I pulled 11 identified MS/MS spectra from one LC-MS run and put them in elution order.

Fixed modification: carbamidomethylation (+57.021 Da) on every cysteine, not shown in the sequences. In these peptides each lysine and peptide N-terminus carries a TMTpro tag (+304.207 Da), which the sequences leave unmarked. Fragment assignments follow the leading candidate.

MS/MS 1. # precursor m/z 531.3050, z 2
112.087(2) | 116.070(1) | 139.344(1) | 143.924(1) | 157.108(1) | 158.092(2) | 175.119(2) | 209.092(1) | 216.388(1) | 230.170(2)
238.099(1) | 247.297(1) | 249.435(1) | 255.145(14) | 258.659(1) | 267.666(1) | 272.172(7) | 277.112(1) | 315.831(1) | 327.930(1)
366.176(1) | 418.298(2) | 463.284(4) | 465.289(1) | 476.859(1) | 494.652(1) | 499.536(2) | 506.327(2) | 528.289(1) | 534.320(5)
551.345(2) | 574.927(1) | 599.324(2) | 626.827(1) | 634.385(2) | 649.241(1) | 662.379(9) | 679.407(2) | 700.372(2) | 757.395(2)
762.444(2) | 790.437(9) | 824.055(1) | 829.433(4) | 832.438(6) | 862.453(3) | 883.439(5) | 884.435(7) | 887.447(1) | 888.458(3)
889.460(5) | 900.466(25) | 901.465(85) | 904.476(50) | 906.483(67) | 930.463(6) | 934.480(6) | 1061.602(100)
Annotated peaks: 175.119 y1 +R, 272.172 y2 +P, 528.289 y4 +QQ, 599.324 y5 +A, 700.372 y6 +T, 463.284 b2 +GT, 534.320 b3 +A, 662.379 b4 +Q, 790.437 b5 +Q, 157.108 y1-18, 158.092 y1-17, 255.145 y2-17, 506.327 a3, 634.385 a4, 762.444 a5, 1061.602 prec, 112.087 imm(R-17)
Assignment: GTAQQPR
Match probability: 90%
Could also be: none close
Order not shown by the fragments: none

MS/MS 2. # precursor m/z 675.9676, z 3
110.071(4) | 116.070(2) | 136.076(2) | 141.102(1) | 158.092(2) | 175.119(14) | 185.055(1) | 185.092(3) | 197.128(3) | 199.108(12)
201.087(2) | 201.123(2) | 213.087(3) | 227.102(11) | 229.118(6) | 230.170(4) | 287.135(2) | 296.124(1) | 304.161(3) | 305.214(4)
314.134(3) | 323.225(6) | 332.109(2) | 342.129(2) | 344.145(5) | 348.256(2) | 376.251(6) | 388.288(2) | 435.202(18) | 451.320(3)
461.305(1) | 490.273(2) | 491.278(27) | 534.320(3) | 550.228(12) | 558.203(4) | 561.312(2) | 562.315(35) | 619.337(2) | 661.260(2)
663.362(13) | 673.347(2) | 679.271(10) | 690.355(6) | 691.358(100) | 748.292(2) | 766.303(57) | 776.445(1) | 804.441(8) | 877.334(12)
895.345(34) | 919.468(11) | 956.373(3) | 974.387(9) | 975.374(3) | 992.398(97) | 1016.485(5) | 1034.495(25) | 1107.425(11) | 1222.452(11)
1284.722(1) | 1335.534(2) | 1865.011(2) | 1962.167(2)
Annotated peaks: 175.119 y1 +R, 304.161 y2 +E, 435.202 y3 +M, 550.228 y4 +D, 679.271 y5 +E, 766.303 y6 +S, 895.345 y7 +E, 992.398 y8 +P, 1107.425 y9 +D, 1222.452 y10 +D, 1335.534 y11 +L, 376.251 b1 +A, 491.278 b2 +D, 562.315 b3 +A, 691.358 b4 +E, 804.441 b5 +L, 919.468 b6 +D, 1034.495 b7 +D, 158.092 y1-17, 287.135 y2-17, 661.260 y5-18, 748.292 y6-18, 877.334 y7-18, 974.387 y8-18, 975.374 y8-17, 673.347 b4-18, 1016.485 b7-18, 348.256 a1, 534.320 a3, 663.362 a4, 776.445 a5, 185.092 DP-28 internal, 199.108 PE-28 internal, 201.087 AE internal, 201.123 LD-28 internal, 213.087 DP internal, 227.102 PE internal, 229.118 LD internal, 296.124 PES-18 internal, 314.134 PES internal, 332.109 SED internal, 342.129 DPE internal, 344.145 LDD internal, 558.203 PESED internal, 305.214 cleaved tag
Assignment: ADAELDDPESEDMER
Match probability: 99%
Could also be: none close
Order not shown by the fragments: none

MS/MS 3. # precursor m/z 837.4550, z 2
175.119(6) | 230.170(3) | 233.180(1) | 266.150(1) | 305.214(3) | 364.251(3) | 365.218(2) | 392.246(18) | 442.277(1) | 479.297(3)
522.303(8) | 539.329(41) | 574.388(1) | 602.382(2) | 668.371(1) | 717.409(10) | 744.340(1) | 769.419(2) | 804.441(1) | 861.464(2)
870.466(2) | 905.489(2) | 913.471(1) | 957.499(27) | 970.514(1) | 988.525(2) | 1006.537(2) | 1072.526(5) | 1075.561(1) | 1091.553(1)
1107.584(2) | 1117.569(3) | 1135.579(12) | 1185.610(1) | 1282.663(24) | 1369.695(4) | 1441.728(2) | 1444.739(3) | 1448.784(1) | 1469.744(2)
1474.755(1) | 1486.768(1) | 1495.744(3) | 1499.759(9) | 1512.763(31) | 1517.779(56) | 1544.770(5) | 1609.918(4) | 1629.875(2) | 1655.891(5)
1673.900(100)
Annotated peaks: 175.119 y1 +R, 442.277 y4 +PAV, 539.329 y5 +P, 668.371 y6 +E, 769.419 y7 +T, 870.466 y8 +T, 957.499 y9 +S, 1072.526 y10 +D, 1185.610 y11 +L, 1282.663 y12 +P, 392.246 b1 +S, 602.382 b3 +PL, 717.409 b4 +D, 804.441 b5 +S, 905.489 b6 +T, 1006.537 b7 +T, 1135.579 b8 +E, 522.303 y5-17, 988.525 b7-18, 1117.569 b8-18, 364.251 a1, 574.388 a3, 1107.584 a8, 1673.900 prec, 266.150 PPA internal, 365.218 PPAV internal, 305.214 cleaved tag
Assignment: SPLDSTTEPPAVR
Match probability: 99%
Could also be: none close
Order not shown by the fragments: P10-V12

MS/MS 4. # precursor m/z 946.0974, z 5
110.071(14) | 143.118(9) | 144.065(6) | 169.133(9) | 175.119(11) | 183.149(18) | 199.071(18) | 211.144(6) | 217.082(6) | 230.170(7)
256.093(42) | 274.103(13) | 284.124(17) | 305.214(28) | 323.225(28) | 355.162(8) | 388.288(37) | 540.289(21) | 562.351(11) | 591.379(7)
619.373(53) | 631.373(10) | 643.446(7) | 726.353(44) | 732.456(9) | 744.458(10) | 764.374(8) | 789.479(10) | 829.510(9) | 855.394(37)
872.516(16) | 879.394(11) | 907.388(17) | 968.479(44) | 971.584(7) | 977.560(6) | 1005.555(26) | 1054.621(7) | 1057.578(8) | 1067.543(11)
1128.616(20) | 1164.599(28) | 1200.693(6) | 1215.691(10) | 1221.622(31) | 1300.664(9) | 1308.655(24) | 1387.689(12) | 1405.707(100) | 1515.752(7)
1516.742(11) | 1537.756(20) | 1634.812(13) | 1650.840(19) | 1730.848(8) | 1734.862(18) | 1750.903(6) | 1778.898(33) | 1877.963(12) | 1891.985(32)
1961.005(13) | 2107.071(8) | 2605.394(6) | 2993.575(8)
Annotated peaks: 175.119 y1 +R, 540.289 y4 +HVE, 726.353 y6 +GE, 855.394 y7 +E, 968.479 y8 +L, 1067.543 y9 +V, 1164.599 y10 +P, 1221.622 y11 +G, 1308.655 y12 +S, 1405.707 y13 +P, 1634.812 y15 +TQ, 2993.575 b24, 1387.689 y13-18, 1515.752 y14-18, 1516.742 y14-17, 284.124 PAD internal, 355.162 PADA internal, 619.373 GEK internal, 643.446 KPL internal, 732.456 LGEK internal, 110.071 imm(H), 305.214 cleaved tag
Assignment: DTGLGEKPLPADATEQGHPSAAIQVTQPSGPVLEGEHVER
Match probability: 90%
Could also be: none close
Order not shown by the fragments: D1-Q24, T26-Q27, G35-E36, H37-E39

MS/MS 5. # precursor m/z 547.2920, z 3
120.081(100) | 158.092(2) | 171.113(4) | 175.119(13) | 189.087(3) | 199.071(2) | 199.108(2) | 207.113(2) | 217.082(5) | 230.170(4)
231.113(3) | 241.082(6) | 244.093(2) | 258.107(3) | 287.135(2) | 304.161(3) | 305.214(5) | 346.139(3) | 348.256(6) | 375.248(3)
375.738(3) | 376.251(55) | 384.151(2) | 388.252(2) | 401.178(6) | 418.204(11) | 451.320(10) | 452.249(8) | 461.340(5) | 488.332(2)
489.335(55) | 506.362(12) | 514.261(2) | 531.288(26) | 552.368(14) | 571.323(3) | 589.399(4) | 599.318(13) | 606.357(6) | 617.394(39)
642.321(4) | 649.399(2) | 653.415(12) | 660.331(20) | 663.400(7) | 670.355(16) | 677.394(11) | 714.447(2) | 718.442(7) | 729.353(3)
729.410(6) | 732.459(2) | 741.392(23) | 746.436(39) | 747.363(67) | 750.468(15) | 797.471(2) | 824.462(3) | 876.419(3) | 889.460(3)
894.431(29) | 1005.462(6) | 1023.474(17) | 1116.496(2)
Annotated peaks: 175.119 y1 +R, 304.161 y2 +E, 418.204 y3 +N, 531.288 y4 +L, 660.331 y5 +E, 747.363 y6 +S, 894.431 y7 +F, 1023.474 y8 +E, 376.251 b1 +A, 489.335 b2 +L, 617.394 b3 +Q, 746.436 b4 +E, 158.092 y1-17, 287.135 y2-17, 401.178 y3-17, 514.261 y4-17, 642.321 y5-18, 729.353 y6-18, 876.419 y7-18, 1005.462 y8-18, 729.410 b4-17, 348.256 a1, 461.340 a2, 589.399 a3, 718.442 a4, 189.087 SE-28 internal, 199.071 SE-18 internal, 217.082 SE internal, 244.093 NE internal, 258.107 QE internal, 120.081 imm(F), 305.214 cleaved tag
Assignment: ALQEFSELNER
Match probability: 99%
Could also be: none close
Order not shown by the fragments: none
Probably mixed in: M[+15.9949]FAAFPTTK, 3+, precursor 546.65. Ions: 451.320 y1, 552.368 y2, 599.318 b2, 653.415 y3, 670.355 b3, 741.392 b4, 750.468 y4

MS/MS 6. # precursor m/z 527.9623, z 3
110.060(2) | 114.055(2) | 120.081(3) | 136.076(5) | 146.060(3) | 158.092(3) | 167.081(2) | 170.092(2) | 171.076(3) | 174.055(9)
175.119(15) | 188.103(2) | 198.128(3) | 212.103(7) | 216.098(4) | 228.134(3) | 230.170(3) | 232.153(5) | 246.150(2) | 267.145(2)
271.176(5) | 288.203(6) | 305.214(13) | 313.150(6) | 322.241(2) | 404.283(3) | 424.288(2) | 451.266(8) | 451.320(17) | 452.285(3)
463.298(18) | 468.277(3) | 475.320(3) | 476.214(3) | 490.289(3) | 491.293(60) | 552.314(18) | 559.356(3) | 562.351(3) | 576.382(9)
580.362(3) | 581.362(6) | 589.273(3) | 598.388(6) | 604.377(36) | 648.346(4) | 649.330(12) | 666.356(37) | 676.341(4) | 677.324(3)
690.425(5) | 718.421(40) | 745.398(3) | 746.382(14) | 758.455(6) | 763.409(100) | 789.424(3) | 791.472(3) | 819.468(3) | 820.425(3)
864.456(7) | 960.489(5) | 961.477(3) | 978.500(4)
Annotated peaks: 175.119 y1 +R, 288.203 y2 +L, 451.266 y3 +Y, 552.314 y4 +T, 666.356 y5 +N, 763.409 y6 +P, 864.456 y7 +T, 978.500 y8 +N, 491.293 b1 +W, 604.377 b2 +L, 718.421 b3 +N, 819.468 b4 +T, 158.092 y1-17, 271.176 y2-17, 648.346 y5-18, 649.330 y5-17, 745.398 y6-18, 746.382 y6-17, 960.489 y8-18, 961.477 y8-17, 463.298 a1, 576.382 a2, 690.425 a3, 791.472 a4, 188.103 NT-28 internal, 212.103 PN internal, 216.098 NT internal, 228.134 LN internal, 313.150 NTP internal, 476.214 PNTY internal, 136.076 imm(Y), 305.214 cleaved tag
Assignment: WLNTPNTYLR
Match probability: 99%
Could also be: none close
Order not shown by the fragments: none

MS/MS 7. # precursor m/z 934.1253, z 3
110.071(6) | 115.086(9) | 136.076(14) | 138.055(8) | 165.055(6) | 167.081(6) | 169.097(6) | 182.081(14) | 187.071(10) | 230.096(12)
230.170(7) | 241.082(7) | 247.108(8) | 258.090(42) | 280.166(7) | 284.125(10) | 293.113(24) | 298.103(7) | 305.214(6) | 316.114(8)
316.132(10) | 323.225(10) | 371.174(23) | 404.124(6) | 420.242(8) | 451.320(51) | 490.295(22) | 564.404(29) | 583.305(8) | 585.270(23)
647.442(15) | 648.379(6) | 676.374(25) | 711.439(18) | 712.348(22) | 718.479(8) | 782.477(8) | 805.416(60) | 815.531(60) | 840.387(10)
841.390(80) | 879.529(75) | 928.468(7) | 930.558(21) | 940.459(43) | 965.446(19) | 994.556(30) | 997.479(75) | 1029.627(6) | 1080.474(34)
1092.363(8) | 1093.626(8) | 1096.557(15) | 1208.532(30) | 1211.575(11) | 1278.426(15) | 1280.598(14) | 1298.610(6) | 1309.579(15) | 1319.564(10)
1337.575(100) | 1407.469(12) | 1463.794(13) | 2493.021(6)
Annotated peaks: 451.320 y1 +K, 564.404 y2 +I, 711.439 y3 +M[+15.9949], 782.477 y4 +A, 879.529 y5 +P, 994.556 y6 +D, 1093.626 y7 +V, 1463.794 y10 +PCL, 490.295 b2 +GQ, 676.374 b3 +W, 805.416 b4 +E, 965.446 b5 +C, 1080.474 b6 +D, 1208.532 b7 +Q, 1337.575 b8 +E, 647.442 y3-64, 718.479 y4-64, 815.531 y5-64, 930.558 y6-64, 1029.627 y7-64, 1319.564 b8-18, 648.379 a3, 1309.579 a8, 169.097 PA internal, 230.096 PC-28 internal, 258.090 PC internal, 284.125 DPA internal, 316.132 WE internal, 371.174 PCL internal, 404.124 CDQ internal, 585.270 PCLVD internal, 305.214 cleaved tag
Assignment: GQWECDQEPCLVDPAM[+15.9949]IK
Match probability: 99%
Could also be: none close
Order not shown by the fragments: G1-Q2, P9-L11

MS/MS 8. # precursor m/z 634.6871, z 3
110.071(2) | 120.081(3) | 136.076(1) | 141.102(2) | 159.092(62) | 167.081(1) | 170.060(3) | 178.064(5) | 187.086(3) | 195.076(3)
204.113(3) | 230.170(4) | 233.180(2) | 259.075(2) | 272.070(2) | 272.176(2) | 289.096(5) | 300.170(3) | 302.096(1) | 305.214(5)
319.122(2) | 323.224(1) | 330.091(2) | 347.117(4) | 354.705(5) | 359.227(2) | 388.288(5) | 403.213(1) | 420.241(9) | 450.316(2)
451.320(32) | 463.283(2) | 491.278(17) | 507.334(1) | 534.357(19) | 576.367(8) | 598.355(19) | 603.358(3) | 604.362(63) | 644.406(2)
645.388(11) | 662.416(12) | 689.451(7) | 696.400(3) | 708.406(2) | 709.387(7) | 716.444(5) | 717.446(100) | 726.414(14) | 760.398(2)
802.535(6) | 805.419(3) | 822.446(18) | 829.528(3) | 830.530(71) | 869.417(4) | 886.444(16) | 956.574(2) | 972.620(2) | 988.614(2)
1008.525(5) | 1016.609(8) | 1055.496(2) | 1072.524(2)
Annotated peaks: 451.320 y1 +K, 598.355 y2 +M[+15.9949], 726.414 y3 +Q, 886.444 y4 +C, 1072.524 y5 +W, 420.241 b1 +D, 491.278 b2 +A, 604.362 b3 +L, 717.446 b4 +L, 830.530 b5 +L, 1016.609 b6 +W, 534.357 y2-64, 662.416 y3-64, 708.406 y3-18, 709.387 y3-17, 822.446 y4-64, 869.417 y4-17, 1008.525 y5-64, 1055.496 y5-17, 463.283 a2, 576.367 a3, 689.451 a4, 802.535 a5, 988.614 a6, 272.176 LW-28 internal, 289.096 CQ internal, 300.170 LW internal, 319.122 WC-28 internal, 347.117 WC internal, 159.092 imm(W), 305.214 cleaved tag
Assignment: DALLLWCQM[+15.9949]K
Match probability: 99%
Could also be: none close
Order not shown by the fragments: none

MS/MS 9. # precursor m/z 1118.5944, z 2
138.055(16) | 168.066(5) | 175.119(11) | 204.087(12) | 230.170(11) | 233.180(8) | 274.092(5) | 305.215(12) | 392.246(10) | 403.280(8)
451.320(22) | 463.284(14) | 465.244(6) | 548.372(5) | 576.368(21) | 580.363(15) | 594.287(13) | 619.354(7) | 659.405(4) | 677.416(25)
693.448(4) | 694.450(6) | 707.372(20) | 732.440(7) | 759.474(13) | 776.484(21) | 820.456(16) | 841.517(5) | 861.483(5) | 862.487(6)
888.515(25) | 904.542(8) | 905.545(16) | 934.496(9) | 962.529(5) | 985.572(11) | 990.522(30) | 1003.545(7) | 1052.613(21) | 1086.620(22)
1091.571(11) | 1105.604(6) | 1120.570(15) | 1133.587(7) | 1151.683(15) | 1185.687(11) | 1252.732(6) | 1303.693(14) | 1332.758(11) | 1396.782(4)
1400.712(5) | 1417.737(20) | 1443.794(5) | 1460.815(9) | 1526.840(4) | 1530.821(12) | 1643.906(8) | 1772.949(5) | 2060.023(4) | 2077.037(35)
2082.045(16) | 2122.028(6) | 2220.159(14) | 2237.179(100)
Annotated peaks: 175.119 y1 +R, 759.474 y7, 888.515 y8 +E, 1003.545 y9 +D, 465.244 b1 +C, 594.287 b2 +E, 707.372 b3 +L, 820.456 b4 +I, 934.496 b5 +N, 305.215 cleaved tag
Assignment: CELINGIEDESVALTLR
Match probability: 90%
Could also be: none close
Order not shown by the fragments: G6-E8, S11-L16
Probably mixed in: SALTVQFVTGSFIEK, 2+, precursor 1118.15. Ions: 451.320 y1, 463.284 b2, 576.368 b3, 580.363 y2, 677.416 b4, 693.448 y3, 776.484 b5, 904.542 b6

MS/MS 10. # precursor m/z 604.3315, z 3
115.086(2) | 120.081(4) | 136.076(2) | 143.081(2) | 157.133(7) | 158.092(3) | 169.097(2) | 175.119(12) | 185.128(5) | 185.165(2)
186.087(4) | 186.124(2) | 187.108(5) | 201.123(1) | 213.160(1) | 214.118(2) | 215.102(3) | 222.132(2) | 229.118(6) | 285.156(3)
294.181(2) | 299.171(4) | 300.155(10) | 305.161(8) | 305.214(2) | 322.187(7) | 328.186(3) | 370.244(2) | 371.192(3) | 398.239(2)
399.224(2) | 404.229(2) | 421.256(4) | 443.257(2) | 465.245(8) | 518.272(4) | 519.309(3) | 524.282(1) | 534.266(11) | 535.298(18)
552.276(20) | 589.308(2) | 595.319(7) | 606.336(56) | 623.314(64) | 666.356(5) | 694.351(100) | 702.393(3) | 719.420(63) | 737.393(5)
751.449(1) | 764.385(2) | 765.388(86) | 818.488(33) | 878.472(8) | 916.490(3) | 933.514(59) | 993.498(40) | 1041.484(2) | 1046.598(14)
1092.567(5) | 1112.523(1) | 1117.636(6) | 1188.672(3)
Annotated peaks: 175.119 y1 +R, 322.187 y2 +F, 421.256 y3 +V, 535.298 y4 +N, 606.336 y5 +A, 719.420 y6 +L, 818.488 y7 +V, 933.514 y8 +D, 1046.598 y9 +L, 1117.636 y10 +A, 1188.672 y11 +A, 465.245 b1 +C, 552.276 b2 +S, 623.314 b3 +A, 694.351 b4 +A, 765.388 b5 +A, 878.472 b6 +L, 993.498 b7 +D, 1092.567 b8 +V, 158.092 y1-17, 305.161 y2-17, 404.229 y3-17, 518.272 y4-17, 589.308 y5-17, 702.393 y6-17, 916.490 y8-17, 534.266 b2-18, 524.282 a2, 595.319 a3, 666.356 a4, 737.393 a5, 115.086 AA-28 internal, 143.081 AA internal, 157.133 AL-28 internal, 185.128 AL internal, 185.165 VL-28 internal, 186.087 AN internal, 186.124 NV-28 internal, 187.108 DV-28 internal, 201.123 LD-28 internal, 213.160 VL internal, 214.118 NV internal, 215.102 DV internal, 229.118 LD internal, 285.156 ANV internal, 299.171 LAN internal, 300.155 ALD internal, 328.186 LDV internal, 371.192 AALD internal, 398.239 VLAN internal, 399.224 ALDV internal, 120.081 imm(F), 305.214 cleaved tag
Assignment: CSAAALDVLANVFR
Match probability: 99%
Could also be: none close
Order not shown by the fragments: none

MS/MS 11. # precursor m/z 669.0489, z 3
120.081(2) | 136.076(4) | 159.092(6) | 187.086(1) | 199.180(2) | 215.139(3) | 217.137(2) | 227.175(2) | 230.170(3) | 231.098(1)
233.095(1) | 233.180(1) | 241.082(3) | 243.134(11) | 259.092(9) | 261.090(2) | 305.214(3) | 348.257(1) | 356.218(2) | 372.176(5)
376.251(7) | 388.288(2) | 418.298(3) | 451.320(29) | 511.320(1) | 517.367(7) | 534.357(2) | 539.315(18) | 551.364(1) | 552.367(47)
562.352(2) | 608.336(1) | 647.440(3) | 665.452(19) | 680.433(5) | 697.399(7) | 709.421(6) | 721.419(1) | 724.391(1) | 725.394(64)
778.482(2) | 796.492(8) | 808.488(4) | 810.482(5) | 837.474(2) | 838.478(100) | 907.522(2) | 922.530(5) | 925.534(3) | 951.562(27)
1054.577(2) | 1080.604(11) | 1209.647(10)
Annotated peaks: 451.320 y1 +K, 552.367 y2 +T, 665.452 y3 +L, 796.492 y4 +M, 925.534 y5 +E, 1054.577 y6 +E, 376.251 b1 +A, 539.315 b2 +Y, 725.394 b3 +W, 838.478 b4 +L, 951.562 b5 +L, 1080.604 b6 +E, 1209.647 b7 +E, 534.357 y2-18, 647.440 y3-18, 778.482 y4-18, 907.522 y5-18, 348.257 a1, 511.320 a2, 697.399 a3, 810.482 a4, 199.180 LL-28 internal, 215.139 LT internal, 227.175 LL internal, 231.098 EE-28 internal, 233.095 EM-28 internal, 241.082 EE-18 internal, 243.134 LE internal, 259.092 EE internal, 261.090 EM internal, 356.218 LLE internal, 372.176 LEE internal, 136.076 imm(Y), 159.092 imm(W), 305.214 cleaved tag
Assignment: AYWLLEEMLTK
Match probability: 99%
Could also be: none close
Order not shown by the fragments: none

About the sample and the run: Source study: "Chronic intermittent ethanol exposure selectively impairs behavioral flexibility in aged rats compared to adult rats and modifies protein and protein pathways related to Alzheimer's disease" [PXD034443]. The sample was obtained from Rattus norvegicus. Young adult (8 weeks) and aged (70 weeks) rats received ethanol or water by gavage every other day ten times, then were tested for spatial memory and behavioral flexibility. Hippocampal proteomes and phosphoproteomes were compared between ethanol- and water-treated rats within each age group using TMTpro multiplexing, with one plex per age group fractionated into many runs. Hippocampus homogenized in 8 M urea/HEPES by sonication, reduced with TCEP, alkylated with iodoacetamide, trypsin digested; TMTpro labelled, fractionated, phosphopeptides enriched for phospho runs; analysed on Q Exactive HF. Conditions of this sample: material: hippocampus; time: young adult (8 weeks old at start); tmt mix: ethanol gavage and water gavage rats; fraction: 17. The protease here was trypsin. What were the spectra measured on? Q Exactive HF.